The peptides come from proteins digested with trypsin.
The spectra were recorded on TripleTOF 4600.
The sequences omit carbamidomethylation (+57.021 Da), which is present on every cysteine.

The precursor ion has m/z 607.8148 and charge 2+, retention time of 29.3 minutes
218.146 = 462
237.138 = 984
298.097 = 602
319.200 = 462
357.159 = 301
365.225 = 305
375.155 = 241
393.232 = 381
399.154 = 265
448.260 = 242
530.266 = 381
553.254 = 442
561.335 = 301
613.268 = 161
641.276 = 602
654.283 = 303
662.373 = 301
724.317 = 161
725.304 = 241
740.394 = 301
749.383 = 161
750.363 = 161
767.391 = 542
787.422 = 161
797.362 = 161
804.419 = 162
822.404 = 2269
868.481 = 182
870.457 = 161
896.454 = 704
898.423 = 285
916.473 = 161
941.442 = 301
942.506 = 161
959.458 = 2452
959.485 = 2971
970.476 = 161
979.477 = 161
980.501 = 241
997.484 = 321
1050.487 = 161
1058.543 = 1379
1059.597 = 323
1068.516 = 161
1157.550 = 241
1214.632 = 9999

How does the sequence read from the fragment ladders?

The precursor is at m/z 607.8148, its charge is 2+, and its neutral mass is 1213.615 Da.

Take water plus a proton (19.018) as the start and read the y series from the C-terminus:
y2 218.146: +199.128 = a mass that would fit A + K
y3 319.200: +101.054 = T
y5 561.335: +242.135 = a mass that would fit E + L/I, or K + N
y6 662.373: +101.038 = T
y7 822.404: +160.031 = C(+57.02)
y8 959.458: +137.054 = H
y9 1058.543: +99.085 = V
From the end of the y ladder to the whole peptide (MH+): 156.08 = a mass that would fit G + V

b series | from N-terminus | start H+ (1.007):
b(n) 393.232: +392.225 = residues left unassigned
b(n) 553.254: +160.022 = C(+57.02)
b(n) 767.391: +214.137 = a mass that would fit L/I + T
b(n) 997.484: +230.093 = a mass that would fit E + T, or M + V
b(n) 1068.516: +71.032 = A
Spacing between the final b ion and MH+ minus water: 128.10 = K

Across the two ladders, b 767.391 to the complement of y 561.335: 113.10 = L/I
Across the two ladders, b 767.391 to the complement of y 319.200: 129.04 = E

These steps get as far as [gap 156.08]VHCTLETAK, leaving the gaps open. Each L may be isoleucine.

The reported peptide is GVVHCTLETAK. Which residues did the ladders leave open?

156.08: GV, 156.090 by calculation
The peptide's calculated mass is 1213.613 Da.

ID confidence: 0.99
Peak annotations:
218.15	y2
319.20	y3
561.34	y5
662.37	y6
822.40	y7
959.46	y8
1058.54	y9
393.23	b4
553.25	b5
767.39	b7
997.48	b9
1068.52	b10
941.44	y8-H2O
749.38	b7-H2O
979.48	b9-H2O
1050.49	b10-H2O
1214.63	precursor